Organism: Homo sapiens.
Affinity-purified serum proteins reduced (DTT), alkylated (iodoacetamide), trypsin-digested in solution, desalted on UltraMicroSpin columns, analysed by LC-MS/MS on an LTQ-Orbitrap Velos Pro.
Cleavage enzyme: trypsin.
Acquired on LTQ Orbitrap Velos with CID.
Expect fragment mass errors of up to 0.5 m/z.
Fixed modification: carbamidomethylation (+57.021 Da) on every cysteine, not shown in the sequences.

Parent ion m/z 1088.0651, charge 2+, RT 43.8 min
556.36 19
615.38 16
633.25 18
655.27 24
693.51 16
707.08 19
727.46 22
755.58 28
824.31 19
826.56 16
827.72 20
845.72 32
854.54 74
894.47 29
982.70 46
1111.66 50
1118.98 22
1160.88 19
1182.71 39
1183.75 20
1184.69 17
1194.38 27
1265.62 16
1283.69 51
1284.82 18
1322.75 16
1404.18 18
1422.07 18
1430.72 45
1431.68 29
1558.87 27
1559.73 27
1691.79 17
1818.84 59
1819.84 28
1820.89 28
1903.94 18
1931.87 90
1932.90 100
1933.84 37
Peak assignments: 556.36 [b10++], 727.46 [a7+ or y6-H2O+], 755.58 [b7+], 826.56 [a8+], 845.72 [b15++], 854.54 [b8+], 982.70 [b9+], 1111.66 [b10+], 1182.71 [b11+], 1183.75 [b11+ iso1], 1265.62 [b12-H2O+], 1283.69 [b12+], 1284.82 [b12+ iso1], 1430.72 [b13+], 1431.68 [b13+ iso1], 1558.87 [b14+], 1559.73 [b14+ iso1], 1818.84 [b16+], 1819.84 [b16+ iso1], 1903.94 [a17+], 1931.87 [b17+], 1932.90 [b17+ iso1]
ID: VVNRANTVQEATFQMELPK
Match probability: 0.99
Could also be: nothing close
Modified residues: none; Chemical formula: C94H155N27O30S; Monoisotopic mass: 2174.1154 Da; Mass error: +0.1 ppm; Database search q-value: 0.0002; Source protein: Inter-alpha-trypsin inhibitor heavy chain H4 (ITIH4, Q14624); Species: Homo sapiens; Neutral mass: 2174.116 Da